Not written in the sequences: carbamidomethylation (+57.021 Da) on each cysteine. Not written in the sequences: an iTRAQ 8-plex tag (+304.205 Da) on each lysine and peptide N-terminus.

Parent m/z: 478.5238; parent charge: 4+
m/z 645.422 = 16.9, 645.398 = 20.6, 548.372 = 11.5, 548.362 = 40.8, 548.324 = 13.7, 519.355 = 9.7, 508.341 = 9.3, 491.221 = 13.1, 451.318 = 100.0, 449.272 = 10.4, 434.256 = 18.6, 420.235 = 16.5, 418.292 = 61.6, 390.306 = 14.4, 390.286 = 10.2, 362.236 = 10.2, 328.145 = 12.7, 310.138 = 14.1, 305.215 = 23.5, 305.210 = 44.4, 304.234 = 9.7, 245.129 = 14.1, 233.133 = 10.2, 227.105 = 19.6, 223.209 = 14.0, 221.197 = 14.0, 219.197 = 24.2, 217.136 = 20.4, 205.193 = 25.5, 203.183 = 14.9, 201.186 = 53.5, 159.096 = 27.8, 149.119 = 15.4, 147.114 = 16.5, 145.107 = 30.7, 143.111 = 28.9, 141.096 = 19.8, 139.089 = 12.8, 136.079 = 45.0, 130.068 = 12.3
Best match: IPETYPFNPPK (90%)
Chemical formula: C77[13C]14H139N19[15N]2O23
Mass error: -5.3 ppm
Matched intensity: 25%
Backbone bonds with an ion: 4 of 10
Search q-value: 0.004
Observed mass: 1910.066 Da
Residues whose order the peaks leave open: P2-N8
Peaks accounted for: 305.215: whole tag, 390.306: a1, 418.292: b1, 451.318: y1, 548.372: y2, 645.422: y3

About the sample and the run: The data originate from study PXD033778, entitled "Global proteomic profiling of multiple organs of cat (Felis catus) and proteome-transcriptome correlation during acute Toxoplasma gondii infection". organism=Felis catus. Sample details: time: 7 days post-infection. The proteins had been digested by trypsin. Instrument used: TripleTOF 5600.